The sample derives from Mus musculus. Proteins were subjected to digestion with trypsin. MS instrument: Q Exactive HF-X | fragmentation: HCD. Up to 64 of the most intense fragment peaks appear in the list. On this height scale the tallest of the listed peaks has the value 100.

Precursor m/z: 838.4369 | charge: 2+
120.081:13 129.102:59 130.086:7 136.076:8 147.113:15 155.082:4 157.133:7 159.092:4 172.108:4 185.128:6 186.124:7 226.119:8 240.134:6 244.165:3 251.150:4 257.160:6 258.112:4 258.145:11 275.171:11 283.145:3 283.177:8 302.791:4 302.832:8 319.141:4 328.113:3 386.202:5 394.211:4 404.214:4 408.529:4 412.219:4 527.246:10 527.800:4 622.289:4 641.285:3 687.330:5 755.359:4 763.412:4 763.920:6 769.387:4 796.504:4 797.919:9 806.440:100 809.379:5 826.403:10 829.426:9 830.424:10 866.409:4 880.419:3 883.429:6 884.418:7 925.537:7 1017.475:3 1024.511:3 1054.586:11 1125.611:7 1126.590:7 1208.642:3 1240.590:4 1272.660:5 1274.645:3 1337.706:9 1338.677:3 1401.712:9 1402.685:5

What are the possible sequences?
ALSLARALEEAM(ox)EQK (99%)

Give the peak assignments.
129.102 → y1-H2O
130.086 → y1-NH3
147.113 → y1
157.133 → a2
185.128 → b2
244.165 → a3
257.160 → y2-H2O
258.145 → y2-NH3
275.171 → y2
386.202 → y3-H2O
404.214 → y3
527.800 → b10++
622.289 → y5
687.330 → y6-CH4SO
796.504 → b8
806.440 → precursor-CH4SO++
829.426 → precursor-H2O++
925.537 → b9
1054.586 → b10
1125.611 → b11
1272.660 → b12
1337.706 → b13-CH4SO
1401.712 → b13

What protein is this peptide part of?
Myosin-9 (Myh9, Q8VDD5), residues 1478 to 1492.

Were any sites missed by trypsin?
Count: 1. Location: after R6.